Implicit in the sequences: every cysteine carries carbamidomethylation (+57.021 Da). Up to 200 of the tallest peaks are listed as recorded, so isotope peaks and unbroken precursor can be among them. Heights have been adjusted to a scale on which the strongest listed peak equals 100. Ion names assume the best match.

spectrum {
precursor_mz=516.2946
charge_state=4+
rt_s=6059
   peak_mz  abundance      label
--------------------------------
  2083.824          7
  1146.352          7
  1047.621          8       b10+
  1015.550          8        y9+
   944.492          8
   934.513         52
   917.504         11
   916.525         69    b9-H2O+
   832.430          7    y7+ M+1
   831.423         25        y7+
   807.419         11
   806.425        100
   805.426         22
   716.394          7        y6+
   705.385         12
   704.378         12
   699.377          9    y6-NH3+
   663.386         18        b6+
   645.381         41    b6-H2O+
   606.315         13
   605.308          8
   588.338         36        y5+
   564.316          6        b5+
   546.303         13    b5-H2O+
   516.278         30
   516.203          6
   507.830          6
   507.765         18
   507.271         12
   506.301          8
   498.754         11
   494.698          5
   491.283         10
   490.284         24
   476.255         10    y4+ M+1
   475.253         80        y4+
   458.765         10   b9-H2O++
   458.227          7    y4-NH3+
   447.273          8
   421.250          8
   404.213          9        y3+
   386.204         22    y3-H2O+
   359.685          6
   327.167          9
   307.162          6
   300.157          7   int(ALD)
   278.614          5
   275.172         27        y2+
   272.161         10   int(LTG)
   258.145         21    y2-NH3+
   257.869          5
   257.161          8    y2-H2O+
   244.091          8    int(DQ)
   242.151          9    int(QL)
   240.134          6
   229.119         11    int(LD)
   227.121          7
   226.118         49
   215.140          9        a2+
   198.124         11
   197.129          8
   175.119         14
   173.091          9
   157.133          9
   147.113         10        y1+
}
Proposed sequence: EIIHAVLTGLALDQLAEQK 0.99
Modified residues: none
Formula: C92H156N24O29
Monoisotopic mass: 2061.1470 Da
Precursor mass error: +1.1 ppm
Intensity explained: 48%
Backbone bonds with an ion: 10 of 18
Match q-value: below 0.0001
Source protein: Uncharacterized protein YpjQ (ypjQ, P54173)
Taxon: Bacillus subtilis
Measured neutral mass: 2061.149 Da
Order not fixed by the main ion series: E1-A5, L7-L10, A11-L12

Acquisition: Organisms in this study: Escherichia coli and Bacillus subtilis subsp. subtilis 6051-HGW. Experimental condition: strain: ATCC 6051; material: cells; medium: Bacillus minimal medium with glucose; treatment: glucose-2-13C labeling; dose: 0% 13C2 glucose (natural abundance). Peptides were generated by digestion with trypsin. Instrument: Q Exactive Plus, HCD.